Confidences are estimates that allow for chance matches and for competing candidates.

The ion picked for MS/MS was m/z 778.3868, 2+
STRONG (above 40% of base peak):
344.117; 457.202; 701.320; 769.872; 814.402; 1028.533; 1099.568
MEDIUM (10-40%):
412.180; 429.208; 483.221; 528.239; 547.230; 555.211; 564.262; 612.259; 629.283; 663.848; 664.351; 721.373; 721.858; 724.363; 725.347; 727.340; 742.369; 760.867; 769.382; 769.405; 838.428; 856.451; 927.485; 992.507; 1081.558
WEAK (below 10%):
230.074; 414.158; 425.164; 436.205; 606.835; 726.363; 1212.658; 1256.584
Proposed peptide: NDNIATLLHQSSDK
Reliability: firm
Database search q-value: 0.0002
Source protein: Myosin-9 (MYH9, P35579)
Location: 593-606
Species: Homo sapiens
Measured neutral mass: 1554.759 Da
Residues the ladder does not order: S11-K14
Ion assignments: 436.21 y4, 564.26 y5, 701.32 y6, 814.40 y7, 927.49 y8, 1028.53 y9, 1099.57 y10, 1212.66 y11, 606.84 y11++, 663.85 y12++, 721.37 y13++, 230.07 b2, 344.12 b3, 457.20 b4, 528.24 b5, 629.28 b6, 742.37 b7, 992.51 b9, 547.23 y5-NH3, 1081.56 y10-H2O, 612.26 b6-NH3, 724.36 b7-H2O, 725.35 b7-NH3, 838.43 b8-NH3, 429.21 a4, 769.38 parent-H2O++, 769.87 parent-NH3++, 664.35 y12++ 13C

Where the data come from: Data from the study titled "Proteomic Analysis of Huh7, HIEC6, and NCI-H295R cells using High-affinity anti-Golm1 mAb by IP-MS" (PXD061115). Sampled organism(s): Homo sapiens. Recorded for this sample: strain: NCI-H295R; treatment: control IgG pull-down; extract: immunoprecipitation. The protease used was trypsin. Source instrument: Bruker Daltonics timsTOF series.